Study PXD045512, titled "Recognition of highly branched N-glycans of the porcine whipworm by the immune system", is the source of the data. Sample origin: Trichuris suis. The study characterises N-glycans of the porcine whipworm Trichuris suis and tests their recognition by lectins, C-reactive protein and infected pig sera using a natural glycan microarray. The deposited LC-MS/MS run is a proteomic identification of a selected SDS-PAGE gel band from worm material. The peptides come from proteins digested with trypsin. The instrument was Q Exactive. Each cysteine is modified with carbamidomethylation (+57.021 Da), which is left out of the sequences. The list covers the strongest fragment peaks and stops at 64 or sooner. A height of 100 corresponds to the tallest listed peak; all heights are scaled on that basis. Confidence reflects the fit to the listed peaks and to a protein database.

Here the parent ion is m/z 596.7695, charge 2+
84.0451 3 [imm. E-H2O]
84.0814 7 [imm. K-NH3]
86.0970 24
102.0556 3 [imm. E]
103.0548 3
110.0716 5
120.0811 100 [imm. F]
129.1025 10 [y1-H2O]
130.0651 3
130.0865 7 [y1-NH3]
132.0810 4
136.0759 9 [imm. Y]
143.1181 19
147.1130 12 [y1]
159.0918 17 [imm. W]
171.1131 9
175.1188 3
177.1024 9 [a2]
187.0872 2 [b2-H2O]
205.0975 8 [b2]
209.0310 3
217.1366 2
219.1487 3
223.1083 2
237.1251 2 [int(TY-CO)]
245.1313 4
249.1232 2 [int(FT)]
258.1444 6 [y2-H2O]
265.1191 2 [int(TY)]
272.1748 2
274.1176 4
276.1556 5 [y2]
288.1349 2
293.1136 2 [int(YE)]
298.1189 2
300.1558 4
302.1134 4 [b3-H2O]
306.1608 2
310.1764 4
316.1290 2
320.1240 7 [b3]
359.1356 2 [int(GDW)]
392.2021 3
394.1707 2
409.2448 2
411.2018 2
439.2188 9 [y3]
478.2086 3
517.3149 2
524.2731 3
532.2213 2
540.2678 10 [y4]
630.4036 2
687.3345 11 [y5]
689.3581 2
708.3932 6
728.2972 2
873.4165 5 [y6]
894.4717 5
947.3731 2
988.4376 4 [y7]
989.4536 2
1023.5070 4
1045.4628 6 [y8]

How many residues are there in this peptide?
Residue count: 9.

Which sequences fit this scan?
FGDWFTYEK
Posterior probability: 99%
Could also be: n/a

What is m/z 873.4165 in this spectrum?
What appears at m/z 873.4165 is y6, namely the last 6 residues (WFTYEK), charge 1+.

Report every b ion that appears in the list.
b2 and b3.